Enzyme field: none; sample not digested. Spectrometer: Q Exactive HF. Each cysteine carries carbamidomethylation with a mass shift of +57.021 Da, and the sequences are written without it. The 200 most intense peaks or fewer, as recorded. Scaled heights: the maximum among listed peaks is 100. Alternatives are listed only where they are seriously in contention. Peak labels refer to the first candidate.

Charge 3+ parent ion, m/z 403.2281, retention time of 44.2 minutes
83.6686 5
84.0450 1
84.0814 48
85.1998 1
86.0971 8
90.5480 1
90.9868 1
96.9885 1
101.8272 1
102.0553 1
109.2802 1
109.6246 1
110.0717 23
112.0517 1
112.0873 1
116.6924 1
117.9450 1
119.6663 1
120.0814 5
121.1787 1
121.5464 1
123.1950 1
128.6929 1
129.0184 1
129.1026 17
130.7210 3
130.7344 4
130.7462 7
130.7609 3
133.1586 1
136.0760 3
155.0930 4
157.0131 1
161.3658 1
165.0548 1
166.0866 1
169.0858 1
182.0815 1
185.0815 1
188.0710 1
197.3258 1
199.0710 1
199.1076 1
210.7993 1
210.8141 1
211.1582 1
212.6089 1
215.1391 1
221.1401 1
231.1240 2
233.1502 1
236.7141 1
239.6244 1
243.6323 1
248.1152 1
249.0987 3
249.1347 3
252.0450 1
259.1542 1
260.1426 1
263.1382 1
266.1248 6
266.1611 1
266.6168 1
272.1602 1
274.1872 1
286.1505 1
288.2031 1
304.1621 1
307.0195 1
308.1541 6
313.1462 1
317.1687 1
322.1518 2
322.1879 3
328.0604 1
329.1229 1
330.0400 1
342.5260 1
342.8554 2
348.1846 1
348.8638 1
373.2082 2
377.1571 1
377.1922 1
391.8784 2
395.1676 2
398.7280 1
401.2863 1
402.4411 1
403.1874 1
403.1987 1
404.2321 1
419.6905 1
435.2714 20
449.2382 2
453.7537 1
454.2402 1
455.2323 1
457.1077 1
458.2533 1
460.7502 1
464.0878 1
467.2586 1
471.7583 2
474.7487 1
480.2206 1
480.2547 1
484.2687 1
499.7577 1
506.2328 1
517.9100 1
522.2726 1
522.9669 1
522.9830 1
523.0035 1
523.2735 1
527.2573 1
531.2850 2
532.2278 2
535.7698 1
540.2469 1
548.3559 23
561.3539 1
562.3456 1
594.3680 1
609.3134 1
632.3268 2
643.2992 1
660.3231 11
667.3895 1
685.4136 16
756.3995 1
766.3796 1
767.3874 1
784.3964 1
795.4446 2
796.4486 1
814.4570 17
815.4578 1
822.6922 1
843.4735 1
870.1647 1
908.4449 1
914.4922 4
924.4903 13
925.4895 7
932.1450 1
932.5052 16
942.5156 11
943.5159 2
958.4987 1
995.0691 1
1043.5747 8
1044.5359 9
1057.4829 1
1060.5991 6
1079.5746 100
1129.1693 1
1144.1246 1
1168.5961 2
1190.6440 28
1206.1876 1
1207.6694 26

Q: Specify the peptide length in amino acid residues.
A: A total of 9 residues.

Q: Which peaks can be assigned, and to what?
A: 166.0866 (y1) | 322.1879 (y2) | 435.2714 (y3) | 548.3559 (y4) | 685.4136 (y5) | 814.4570 (y6) | 942.5156 (y7) | 471.7583 (y7++) | 1079.5746 (y8) | 266.1611 (b2) | 660.3231 (b5) | 398.7280 (y6-H2O++) | 531.2850 (y8-H2O++) | 249.1347 (b2-NH3) | 377.1922 (b3-NH3) | 506.2328 (b4-NH3) | 643.2992 (b5-NH3) | 322.1518 (b5-NH3++) | 632.3268 (a5) | 1207.6694 (prec) | 266.1248 (int HQ) | 377.1571 (int HQE-H2O) | 395.1676 (int HQE) | 532.2278 (int HQEH) | 84.0450 (immonium E-H2O) | 84.0814 (immonium K-NH3) | 86.0971 (immonium L/I) | 102.0553 (immonium E) | 110.0717 (immonium H) | 112.0873 (immonium R-NH3) | 120.0814 (immonium F) | 815.4578 (y6 isotope) | 943.5159 (y7 isotope)

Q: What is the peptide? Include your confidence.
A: KHQEHILRF (confident, 99%)

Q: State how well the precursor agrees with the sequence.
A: The computed m/z is 403.2280; the error is therefore +0.2 ppm.

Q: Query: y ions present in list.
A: y1, y2, y3, y4, y5, y6, y7 and y8.

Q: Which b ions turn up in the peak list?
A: b2 and b5.

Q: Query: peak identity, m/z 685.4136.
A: The peak at m/z 685.4136 is assigned to y5, which represents the last 5 residues (HILRF), charge 1+.